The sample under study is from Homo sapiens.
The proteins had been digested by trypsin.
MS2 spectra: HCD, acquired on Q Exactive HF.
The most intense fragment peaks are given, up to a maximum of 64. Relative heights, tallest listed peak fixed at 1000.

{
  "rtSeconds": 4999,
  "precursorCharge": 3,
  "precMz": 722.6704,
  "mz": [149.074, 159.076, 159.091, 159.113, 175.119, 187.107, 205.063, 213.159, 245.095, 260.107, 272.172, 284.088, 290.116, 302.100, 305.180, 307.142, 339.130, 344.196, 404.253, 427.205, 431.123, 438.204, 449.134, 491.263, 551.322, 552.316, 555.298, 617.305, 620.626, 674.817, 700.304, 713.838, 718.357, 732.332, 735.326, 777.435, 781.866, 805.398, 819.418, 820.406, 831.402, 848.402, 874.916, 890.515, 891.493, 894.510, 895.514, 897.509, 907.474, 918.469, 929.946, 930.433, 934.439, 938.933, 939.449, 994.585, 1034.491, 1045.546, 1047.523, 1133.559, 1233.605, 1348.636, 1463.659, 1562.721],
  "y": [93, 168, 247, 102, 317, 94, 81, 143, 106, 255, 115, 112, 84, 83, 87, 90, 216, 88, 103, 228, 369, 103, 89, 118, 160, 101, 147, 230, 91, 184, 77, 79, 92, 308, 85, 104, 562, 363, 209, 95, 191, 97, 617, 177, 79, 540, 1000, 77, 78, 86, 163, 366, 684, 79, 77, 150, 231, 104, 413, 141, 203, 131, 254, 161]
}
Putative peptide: SAMQSVVDDWIESYKHDR - 99%
Formula: C93H140N26O32S | Mass error: +2.1 ppm | Share of listed intensity explained: 50% | Taxon: Homo sapiens | Precursor neutral mass: 2164.989 Da
Interpreted peaks:
- y7, 934.439
- y14^2, 874.916
- y12^2, 781.866
- y8, 1047.523
- y6, 805.398
- y1, 175.119
- y11^2, 732.332
- int MQ, 260.107
- y11, 1463.659
- W immonium, 159.091
- y9^2, 617.305
- y3, 427.205
- y9, 1233.605
- y13^2, 831.402
- y10^2, 674.817
- b2, 159.076
- y15-H2O^2, 929.946
- y12, 1562.721
- y4, 555.298
- y10, 1348.636
- int SV-CO, 159.113
- int SV, 187.107
- y5, 718.357
- b3, 290.116
- b16^2, 938.933